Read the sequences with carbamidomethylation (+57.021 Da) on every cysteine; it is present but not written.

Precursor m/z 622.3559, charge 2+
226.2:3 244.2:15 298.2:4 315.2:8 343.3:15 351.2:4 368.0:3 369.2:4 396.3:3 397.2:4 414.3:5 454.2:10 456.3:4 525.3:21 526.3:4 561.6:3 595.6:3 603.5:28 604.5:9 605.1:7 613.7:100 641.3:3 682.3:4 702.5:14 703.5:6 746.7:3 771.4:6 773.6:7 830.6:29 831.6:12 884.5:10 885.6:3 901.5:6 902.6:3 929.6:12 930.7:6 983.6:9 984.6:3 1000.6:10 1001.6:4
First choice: QGEVGAVFIVPK
ID confidence: high
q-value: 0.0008
Identified fragments: 244.2 y2, 343.3 y3, 456.3 y4, 603.5 y5, 702.5 y6, 773.6 y7, 830.6 y8, 929.6 y9, 315.2 b3, 414.3 b4, 641.3 b7, 901.5 b9, 1000.6 b10, 226.2 y2-H2O, 298.2 b3-NH3, 396.3 b4-H2O, 397.2 b4-NH3, 454.2 b5-NH3, 525.3 b6-NH3, 771.4 b8-NH3, 884.5 b9-NH3, 983.6 b10-NH3, 613.7 prec-H2O^2+, 526.3 b6-NH3 isotope, 604.5 y5 isotope, 703.5 y6 isotope, 831.6 y8 isotope, 885.6 b9-NH3 isotope, 902.6 b9 isotope, 930.7 y9 isotope, 984.6 b10-NH3 isotope, 1001.6 b10 isotope

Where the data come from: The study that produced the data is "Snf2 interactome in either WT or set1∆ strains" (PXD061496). Sample species: Saccharomyces cerevisiae. Conditions of this sample: material: Snf2-GFP affinity purification; extract: GFP nanobody pull-down, in-gel trypsin digest. The proteins underwent trypsin digestion. The measurements were made on Orbitrap Fusion. Low-resolution MS/MS; allow 0.5 m/z on fragment masses.